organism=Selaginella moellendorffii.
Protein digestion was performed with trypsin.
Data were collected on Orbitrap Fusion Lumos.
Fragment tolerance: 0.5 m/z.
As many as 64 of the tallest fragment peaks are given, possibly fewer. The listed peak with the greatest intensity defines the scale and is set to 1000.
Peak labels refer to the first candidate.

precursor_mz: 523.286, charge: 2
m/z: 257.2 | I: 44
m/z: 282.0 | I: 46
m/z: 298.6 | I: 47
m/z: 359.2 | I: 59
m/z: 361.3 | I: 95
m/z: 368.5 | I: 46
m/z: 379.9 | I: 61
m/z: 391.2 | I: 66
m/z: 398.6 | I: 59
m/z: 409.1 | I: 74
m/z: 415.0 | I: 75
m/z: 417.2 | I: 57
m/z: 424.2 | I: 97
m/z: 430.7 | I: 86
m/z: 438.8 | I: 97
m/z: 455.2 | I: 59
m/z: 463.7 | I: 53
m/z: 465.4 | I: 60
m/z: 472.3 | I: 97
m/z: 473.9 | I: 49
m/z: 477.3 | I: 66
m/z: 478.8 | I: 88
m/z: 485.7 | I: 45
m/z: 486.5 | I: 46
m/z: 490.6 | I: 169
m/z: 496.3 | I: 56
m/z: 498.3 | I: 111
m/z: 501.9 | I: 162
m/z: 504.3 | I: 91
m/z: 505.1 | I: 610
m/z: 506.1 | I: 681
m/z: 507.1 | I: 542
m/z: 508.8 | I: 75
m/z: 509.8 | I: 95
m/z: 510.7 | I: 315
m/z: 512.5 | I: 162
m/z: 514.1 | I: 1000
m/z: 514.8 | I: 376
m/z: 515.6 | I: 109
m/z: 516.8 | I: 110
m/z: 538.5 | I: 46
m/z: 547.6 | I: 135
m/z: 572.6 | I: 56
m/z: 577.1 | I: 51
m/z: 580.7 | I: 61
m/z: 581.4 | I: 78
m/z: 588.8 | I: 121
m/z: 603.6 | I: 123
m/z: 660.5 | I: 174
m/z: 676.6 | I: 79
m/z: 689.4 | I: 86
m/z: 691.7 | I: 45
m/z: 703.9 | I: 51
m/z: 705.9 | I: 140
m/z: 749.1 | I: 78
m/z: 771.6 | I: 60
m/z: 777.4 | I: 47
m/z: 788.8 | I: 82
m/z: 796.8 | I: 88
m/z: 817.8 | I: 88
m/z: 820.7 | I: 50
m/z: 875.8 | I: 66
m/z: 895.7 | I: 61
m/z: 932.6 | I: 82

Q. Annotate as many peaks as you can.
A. 514.1 = precursor-H2O 2+, 660.5 = y6, 490.6 = y4, 603.6 = y5, 472.3 = y4-H2O, 361.3 = y3, 932.6 = y9, 788.8 = y7, 771.6 = y7-NH3, 538.5 = b6-H2O

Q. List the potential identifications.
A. LGSQGLEVSR
Estimated probability: 99%
Alternatives: -

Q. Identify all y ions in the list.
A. y3, y4, y5, y6, y7 and y9.

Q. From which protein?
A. NADP-dependent oxidoreductase domain-containing protein (SELMODRAFT_183426, D8SWU0), residues 8 to 17.

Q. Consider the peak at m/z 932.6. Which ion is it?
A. m/z 932.6 is y9: the last 9 residues (GSQGLEVSR), charge 1+.